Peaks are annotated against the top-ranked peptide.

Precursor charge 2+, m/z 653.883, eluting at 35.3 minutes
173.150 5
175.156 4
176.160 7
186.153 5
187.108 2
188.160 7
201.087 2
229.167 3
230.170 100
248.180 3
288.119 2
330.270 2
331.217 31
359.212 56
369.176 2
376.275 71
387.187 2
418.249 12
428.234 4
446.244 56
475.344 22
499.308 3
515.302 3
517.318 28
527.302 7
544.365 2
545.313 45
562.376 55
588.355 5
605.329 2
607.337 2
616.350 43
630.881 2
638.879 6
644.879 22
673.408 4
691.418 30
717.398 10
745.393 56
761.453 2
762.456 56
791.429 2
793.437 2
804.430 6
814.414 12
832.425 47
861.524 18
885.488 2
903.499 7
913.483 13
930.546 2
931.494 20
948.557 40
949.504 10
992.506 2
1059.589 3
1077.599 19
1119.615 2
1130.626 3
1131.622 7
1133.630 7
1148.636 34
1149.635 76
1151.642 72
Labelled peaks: y1 +K[TMT6plex] (376.275); y2 +V (475.344); y3 +S (562.376); y4 +E (691.418); y5 +A (762.456); y6 +V (861.524); y7 +S (948.557); b1 +[TMT6plex]-E (359.212); b2 +S (446.244); b3 +V (545.313); b4 +A (616.350); b5 +E (745.393); b6 +S (832.425); b7 +V (931.494); y3-H2O (544.365); y4-H2O (673.408); y7-H2O (930.546); b2-H2O (428.234); b3-H2O (527.302); b6-H2O (814.414); b7-H2O (913.483); a1 (331.217); a2 (418.249); a3 (517.318); a4 (588.355); a5 (717.398); a6 (804.430); a7 (903.499); precursor-H2O²⁺ (644.879); int(SV) (187.108); int(AE) (201.087); int(AES) (288.119); int(SVAE) (387.187); tag ion (230.170)
Suggested sequence: [TMT6plex]-ESVAESVK[TMT6plex]
Estimated confidence: almost certain, 99%
Modifications: a TMT 6/10/11-plex tag on the N-terminus and a TMT 6/10/11-plex tag on K8
Chemical formula: C51[13C]8H101N11[15N]2O19
Theoretical neutral mass: 1305.7546 Da
Explained intensity: 75%
Source protein: Microtubule-associated protein futsch (futsch, Q9W596)
Organism: Drosophila melanogaster
Residues whose order the peaks leave open: none

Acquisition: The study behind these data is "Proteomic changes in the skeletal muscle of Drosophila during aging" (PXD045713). Sampled organism(s): Drosophila melanogaster. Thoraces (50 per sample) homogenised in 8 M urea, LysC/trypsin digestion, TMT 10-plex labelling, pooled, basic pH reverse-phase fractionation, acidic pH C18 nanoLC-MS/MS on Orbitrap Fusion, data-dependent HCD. Conditions of this sample: run type: fraction series; strain: w1118; material: thorax (skeletal muscle), male; mixed conditions: age 1 week and 8 weeks; fraction: 5. The proteins were cleaved with trypsin. Run on Orbitrap Fusion, fragmented with HCD.